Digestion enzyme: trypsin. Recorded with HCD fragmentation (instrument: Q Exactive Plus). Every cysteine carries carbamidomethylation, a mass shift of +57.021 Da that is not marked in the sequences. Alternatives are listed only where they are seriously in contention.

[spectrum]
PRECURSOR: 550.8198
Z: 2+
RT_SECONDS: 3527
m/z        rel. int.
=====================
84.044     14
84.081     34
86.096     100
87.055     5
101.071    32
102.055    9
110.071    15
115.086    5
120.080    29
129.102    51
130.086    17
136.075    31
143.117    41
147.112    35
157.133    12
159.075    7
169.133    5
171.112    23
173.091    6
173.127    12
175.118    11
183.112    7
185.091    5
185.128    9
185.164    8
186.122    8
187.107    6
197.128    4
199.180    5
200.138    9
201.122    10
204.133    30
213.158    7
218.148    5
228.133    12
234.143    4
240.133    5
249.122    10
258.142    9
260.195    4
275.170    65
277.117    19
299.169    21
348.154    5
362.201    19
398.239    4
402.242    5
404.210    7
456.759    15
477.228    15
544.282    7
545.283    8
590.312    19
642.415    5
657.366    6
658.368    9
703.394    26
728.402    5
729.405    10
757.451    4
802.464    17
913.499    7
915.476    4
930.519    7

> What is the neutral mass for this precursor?
The value is 1099.625 Da, the product of (m/z − 1.00728) and 2.

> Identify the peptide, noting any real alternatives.
1. AVQVLLDSGAK, 99%

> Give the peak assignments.
84.04: Imm-Q-NH3, 84.08: Imm-K-NH3, 86.10: Imm-L/I, 101.07: Imm-Q, 129.10: y1-H2O, 130.09: y1-NH3, 143.12: a2, 147.11: y1, 171.11: b2, 185.16: int VL-CO, 200.14: y2-H2O, 201.12: y2-NH3, 213.16: int VL, 218.15: y2, 228.13: int VQ, 258.14: y3-NH3, 275.17: y3, 299.17: b3, 362.20: y4, 398.24: b4, 456.76: y9-H2O 2+, 477.23: y5, 590.31: y6, 703.39: y7, 802.46: y8, 913.50: y9-NH3, 930.52: y9

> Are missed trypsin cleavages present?
No, none.

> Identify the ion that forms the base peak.
The peak at m/z 86.096 is assigned to Imm-L/I, which represents the immonium ion of leucine or isoleucine.

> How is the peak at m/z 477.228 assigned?
The peak at m/z 477.228 belongs to y5, i.e. the last 5 residues (DSGAK), charge 1+.

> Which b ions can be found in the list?
b2, b3 and b4.